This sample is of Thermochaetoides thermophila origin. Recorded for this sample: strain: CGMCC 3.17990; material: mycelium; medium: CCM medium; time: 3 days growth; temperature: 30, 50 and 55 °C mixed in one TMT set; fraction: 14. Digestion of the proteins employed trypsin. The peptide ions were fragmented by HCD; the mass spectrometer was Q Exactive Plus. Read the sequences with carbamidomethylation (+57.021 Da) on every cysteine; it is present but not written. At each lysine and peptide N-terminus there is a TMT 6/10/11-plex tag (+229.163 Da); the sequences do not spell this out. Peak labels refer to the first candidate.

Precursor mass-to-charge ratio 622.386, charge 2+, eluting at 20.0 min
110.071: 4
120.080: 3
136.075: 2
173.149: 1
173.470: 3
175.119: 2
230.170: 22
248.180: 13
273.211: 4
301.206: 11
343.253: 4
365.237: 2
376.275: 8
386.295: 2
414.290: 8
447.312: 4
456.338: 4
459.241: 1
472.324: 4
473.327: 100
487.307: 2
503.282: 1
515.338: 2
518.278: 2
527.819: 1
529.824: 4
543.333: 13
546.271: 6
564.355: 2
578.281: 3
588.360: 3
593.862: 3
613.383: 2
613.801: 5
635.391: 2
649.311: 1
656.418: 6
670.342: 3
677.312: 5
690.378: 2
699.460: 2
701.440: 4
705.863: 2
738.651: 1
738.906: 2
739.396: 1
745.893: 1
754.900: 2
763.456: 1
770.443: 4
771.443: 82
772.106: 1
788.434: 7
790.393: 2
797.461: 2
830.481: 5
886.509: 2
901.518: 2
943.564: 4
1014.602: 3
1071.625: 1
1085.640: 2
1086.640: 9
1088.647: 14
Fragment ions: tag ion (230.170); a1 (273.211); b1 (301.206); y1 (376.275); a2 (386.295); b2 (414.290); y2 (473.327); a3 (515.338); b3 (543.333); y3 (588.360); prec-H2O 2+ (613.383); b4 (656.418); y4 (701.440); b5 (771.443); y5 (830.481); y6 (943.564)
Potential peptides:
1) AIEIDPK | 55%
2) AIELDPK | 40%
The sequence fits with Ile and with Leu.